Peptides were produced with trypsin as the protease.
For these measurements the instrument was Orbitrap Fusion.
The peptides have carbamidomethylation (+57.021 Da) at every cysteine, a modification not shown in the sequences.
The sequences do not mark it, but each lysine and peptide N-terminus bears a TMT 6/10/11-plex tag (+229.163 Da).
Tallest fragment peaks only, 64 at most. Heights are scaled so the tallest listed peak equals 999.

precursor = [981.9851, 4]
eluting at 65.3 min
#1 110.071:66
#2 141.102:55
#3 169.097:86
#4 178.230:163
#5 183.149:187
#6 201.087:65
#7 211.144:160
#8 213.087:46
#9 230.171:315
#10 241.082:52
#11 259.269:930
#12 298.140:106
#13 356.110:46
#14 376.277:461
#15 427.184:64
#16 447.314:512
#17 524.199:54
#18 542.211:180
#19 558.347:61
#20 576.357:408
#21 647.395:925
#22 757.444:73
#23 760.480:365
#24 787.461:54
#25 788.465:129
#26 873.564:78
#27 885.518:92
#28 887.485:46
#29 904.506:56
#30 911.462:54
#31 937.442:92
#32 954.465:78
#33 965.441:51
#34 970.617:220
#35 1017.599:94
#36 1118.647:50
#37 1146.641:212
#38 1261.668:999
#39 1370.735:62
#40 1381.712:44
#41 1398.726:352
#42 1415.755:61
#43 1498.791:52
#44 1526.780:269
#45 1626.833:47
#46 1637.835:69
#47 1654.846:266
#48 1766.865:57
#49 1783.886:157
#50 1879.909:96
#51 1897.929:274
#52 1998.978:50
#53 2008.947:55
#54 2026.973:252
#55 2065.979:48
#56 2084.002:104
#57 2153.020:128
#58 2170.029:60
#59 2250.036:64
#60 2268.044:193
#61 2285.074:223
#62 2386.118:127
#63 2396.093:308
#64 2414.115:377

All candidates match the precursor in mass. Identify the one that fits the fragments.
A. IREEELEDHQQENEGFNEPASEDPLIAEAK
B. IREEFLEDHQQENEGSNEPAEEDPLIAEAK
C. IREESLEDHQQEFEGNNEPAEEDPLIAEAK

B

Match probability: 0.99
Fragment annotation: y1 376.277; y2 447.314; y3 576.357; y4 647.395; y5 760.480; y6 873.564; y7 970.617; b4 757.444; b5 904.506; b6 1017.599; b7 1146.641; b8 1261.668; b9 1398.726; b10 1526.780; b11 1654.846; b12 1783.886; b13 1897.929; b14 2026.973; b15 2084.002; b17 2285.074; b18 2414.115; y3-H2O 558.347; b5-NH3 887.485; b9-NH3 1381.712; b12-NH3 1766.865; b13-H2O 1879.909; b14-H2O 2008.947; b15-H2O 2065.979; b16-H2O 2153.020; b17-NH3 2268.044; b18-H2O 2396.093; a7 1118.647; a9 1370.735; a10 1498.791; a14 1998.978; a18 2386.118; internal PA-CO 141.102; internal PA 169.097; internal PL-CO 183.149; internal AE 201.087; internal PL 211.144; internal DP 213.087; internal EPA 298.140; internal EPAE 427.184; internal PAEED 542.211; Imm-H 110.071; intact tag 230.171